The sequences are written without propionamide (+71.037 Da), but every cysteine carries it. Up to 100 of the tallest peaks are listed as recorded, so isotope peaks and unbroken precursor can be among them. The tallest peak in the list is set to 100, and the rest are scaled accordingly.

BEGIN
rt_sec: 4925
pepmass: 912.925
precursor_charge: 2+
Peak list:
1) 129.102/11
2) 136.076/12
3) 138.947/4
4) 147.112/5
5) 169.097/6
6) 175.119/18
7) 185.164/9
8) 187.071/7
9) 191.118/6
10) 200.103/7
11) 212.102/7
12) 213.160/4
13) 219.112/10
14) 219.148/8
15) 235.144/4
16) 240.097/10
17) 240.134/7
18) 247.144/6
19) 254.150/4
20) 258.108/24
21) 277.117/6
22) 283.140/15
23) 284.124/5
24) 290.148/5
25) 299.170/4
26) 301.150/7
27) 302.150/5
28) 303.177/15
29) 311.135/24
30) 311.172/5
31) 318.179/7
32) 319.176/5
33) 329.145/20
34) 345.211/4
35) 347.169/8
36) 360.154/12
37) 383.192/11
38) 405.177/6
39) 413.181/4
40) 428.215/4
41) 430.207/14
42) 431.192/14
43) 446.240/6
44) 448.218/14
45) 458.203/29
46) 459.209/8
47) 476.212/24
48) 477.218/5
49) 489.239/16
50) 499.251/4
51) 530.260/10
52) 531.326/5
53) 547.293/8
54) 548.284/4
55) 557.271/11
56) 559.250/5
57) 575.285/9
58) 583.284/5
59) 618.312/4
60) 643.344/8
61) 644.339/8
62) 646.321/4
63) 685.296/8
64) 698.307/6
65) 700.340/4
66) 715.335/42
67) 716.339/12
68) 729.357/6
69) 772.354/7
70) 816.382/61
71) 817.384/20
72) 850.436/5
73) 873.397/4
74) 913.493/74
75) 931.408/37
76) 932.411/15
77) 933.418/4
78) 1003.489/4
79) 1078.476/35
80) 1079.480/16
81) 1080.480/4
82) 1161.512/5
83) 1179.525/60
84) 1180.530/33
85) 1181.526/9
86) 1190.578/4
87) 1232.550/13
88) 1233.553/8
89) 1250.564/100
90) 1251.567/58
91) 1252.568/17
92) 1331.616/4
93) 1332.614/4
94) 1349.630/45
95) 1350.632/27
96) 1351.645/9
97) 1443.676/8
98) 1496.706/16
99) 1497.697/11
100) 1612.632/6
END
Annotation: no ion series assigned
Peptide: none found
Measured neutral mass: 1823.835 Da

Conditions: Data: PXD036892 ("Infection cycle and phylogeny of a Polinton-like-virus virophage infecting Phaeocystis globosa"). Sample conditions: method: Q Exactive HF. Protease for the digest: trypsin. MS2 fragmentation method: HCD.